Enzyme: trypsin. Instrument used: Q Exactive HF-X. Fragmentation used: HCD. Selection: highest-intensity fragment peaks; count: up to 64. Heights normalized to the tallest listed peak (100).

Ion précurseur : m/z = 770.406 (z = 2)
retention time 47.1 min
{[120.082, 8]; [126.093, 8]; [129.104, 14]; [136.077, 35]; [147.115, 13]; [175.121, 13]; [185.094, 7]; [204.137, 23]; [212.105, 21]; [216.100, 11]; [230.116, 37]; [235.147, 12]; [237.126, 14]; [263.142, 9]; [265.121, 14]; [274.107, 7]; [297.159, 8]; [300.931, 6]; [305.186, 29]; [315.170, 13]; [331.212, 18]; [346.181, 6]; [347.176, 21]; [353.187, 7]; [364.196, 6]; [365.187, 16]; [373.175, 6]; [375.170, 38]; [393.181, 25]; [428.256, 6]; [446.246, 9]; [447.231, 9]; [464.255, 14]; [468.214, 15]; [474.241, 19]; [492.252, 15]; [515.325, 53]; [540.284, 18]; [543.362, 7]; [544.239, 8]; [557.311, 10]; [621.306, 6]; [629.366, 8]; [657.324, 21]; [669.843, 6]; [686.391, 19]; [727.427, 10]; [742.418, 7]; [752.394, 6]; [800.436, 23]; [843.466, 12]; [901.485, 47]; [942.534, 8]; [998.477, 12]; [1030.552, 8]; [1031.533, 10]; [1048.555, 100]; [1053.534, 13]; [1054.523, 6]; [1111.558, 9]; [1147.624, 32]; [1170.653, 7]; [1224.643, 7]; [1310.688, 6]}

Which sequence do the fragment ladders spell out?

The precursor, m/z 770.406 with charge state 2+, has neutral mass 1538.797 Da.

y ions read from the C-terminal end; the starting point is water plus a proton (19.018):
y1 147.115: +128.097 = K
y2 204.137: +57.022 = G
y3 305.186: +101.049 = T
y5 515.325: +210.139 = a mass that would fit L/I + P
y6 629.366: +114.041 = N
y7 686.391: +57.025 = G
y8 800.436: +114.045 = N
y9 901.485: +101.049 = T
y10 1048.555: +147.070 = F
y11 1147.624: +99.069 = V
y12 1310.688: +163.064 = Y
End of the y ladder to MH+: 229.12 = a mass that would fit Q + T

The b series goes from the N-terminus, and its starting value is a proton (1.007):
b? 230.116: +229.109 = a mass that would fit Q + T
b? 393.181: +163.065 = Y
b? 492.252: +99.071 = V

Reading, N- to C-terminus: <gap 229.109>YVFTNGN<gap 210.139>TGK (unresolved stretches are given as masses).

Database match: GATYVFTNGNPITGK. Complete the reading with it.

Gap 229.109 -> GAT (229.106)
Gap 210.139 -> PI (210.137)
The peptide's calculated mass is 1538.773 Da.

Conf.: 0.99
Identified fragments: 120.082 Imm-F, 129.104 y1-H2O+, 136.077 Imm-Y, 147.115 y1+, 204.137 y2+, 212.105 b3-H2O+, 216.100 int(TN), 230.116 b3+, 235.147 int(YV-CO), 237.126 int(TY-CO), 263.142 int(YV), 265.121 int(TY), 305.186 y3+, 365.187 a4+, 375.170 b4-H2O+, 393.181 b4+, 464.255 a5+, 474.241 b5-H2O+, 492.252 b5+, 515.325 y5+, 621.306 b6-H2O+, 629.366 y6+, 686.391 y7+, 800.436 y8+, 901.485 y9+, 1030.552 y10-H2O+, 1031.533 y10-NH3+, 1048.555 y10+, 1147.624 y11+, 1310.688 y12+